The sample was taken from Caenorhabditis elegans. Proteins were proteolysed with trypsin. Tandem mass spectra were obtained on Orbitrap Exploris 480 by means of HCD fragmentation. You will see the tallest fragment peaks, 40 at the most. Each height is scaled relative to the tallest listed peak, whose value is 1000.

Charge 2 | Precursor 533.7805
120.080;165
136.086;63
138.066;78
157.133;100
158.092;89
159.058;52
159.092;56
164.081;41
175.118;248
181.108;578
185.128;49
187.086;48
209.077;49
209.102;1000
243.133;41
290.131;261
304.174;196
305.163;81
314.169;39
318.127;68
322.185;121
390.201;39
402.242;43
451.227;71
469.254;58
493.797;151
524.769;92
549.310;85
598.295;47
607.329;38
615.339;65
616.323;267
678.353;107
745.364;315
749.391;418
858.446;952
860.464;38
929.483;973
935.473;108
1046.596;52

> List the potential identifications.
HALEFFFR (prob. 0.90)

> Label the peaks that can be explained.
175.12 -> y1, 469.25 -> y3, 616.32 -> y4, 858.45 -> y6, 929.48 -> y7, 209.10 -> b2, 322.19 -> b3, 451.23 -> b4, 598.30 -> b5, 745.36 -> b6, 158.09 -> y1-NH3, 305.16 -> y2-NH3, 304.17 -> b3-H2O, 181.11 -> a2, 524.77 -> parent-H2O(2+), 157.13 -> int. AL-CO, 185.13 -> int. AL, 243.13 -> int. LE, 314.17 -> int. ALE, 390.20 -> int. LEF, 120.08 -> imm. F

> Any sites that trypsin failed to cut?
No, none.

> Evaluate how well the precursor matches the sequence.
The computed m/z is 533.7771; the error is therefore +6.4 ppm.

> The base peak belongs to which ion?
m/z 209.102 represents b2, namely the first 2 residues (HA), charge 1+.

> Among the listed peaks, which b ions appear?
b2, b3, b4, b5 and b6.